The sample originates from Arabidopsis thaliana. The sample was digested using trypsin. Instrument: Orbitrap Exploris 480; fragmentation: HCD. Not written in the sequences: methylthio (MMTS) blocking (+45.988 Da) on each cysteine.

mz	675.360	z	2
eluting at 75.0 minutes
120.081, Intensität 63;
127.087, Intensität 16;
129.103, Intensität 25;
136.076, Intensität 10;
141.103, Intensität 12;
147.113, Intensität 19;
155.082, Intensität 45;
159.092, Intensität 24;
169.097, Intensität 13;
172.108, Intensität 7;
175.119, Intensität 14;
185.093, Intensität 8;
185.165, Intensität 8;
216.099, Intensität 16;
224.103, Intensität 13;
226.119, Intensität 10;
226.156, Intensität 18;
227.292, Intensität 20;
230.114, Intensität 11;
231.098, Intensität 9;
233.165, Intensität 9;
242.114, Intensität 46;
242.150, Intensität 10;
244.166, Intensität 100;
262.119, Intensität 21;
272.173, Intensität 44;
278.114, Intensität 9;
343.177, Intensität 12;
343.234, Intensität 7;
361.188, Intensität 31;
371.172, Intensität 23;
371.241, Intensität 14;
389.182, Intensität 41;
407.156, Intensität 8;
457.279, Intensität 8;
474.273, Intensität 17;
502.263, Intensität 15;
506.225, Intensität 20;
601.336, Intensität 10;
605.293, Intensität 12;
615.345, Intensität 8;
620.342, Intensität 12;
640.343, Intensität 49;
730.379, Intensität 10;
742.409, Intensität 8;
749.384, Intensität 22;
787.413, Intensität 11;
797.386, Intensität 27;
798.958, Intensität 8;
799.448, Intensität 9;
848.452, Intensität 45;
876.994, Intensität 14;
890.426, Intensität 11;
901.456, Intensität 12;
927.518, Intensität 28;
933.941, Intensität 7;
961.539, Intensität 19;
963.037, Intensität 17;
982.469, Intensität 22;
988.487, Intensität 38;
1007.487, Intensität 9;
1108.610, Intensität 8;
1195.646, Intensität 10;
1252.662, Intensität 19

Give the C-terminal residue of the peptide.
Lysine [K].

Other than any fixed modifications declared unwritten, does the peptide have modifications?
No, none.

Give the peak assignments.
147.113 -> y1, 244.166 -> y2, 343.234 -> y3, 457.279 -> y4, 620.342 -> y5, 749.384 -> y6, 848.452 -> y7, 961.539 -> y8, 1108.610 -> y9, 1195.646 -> y10, 1252.662 -> y11, 155.082 -> b2, 242.114 -> b3, 389.182 -> b4, 502.263 -> b5, 601.336 -> b6, 730.379 -> b7, 1007.487 -> b9, 129.103 -> y1-H2O, 226.156 -> y2-H2O, 224.103 -> b3-H2O, 371.172 -> b4-H2O, 127.087 -> a2, 361.188 -> a4, 474.273 -> a5, 278.114 -> internal-YN, 407.156 -> internal-EYN, 506.225 -> internal-VEYN, 120.081 -> immonium F, 136.076 -> immonium Y

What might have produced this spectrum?
PGSFIVEYNVPK (0.99)

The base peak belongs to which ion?
For m/z 244.166, the assignment is y2: the last 2 residues (PK), charge 1+.

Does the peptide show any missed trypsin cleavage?
Zero missed sites.

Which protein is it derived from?
Outer envelope pore protein 24B, chloroplastic (OEP24B, Q8H0Y1), residues 56 to 67; it is shared, with other genes numbering 3.

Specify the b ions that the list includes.
b2, b3, b4, b5, b6, b7 and b9.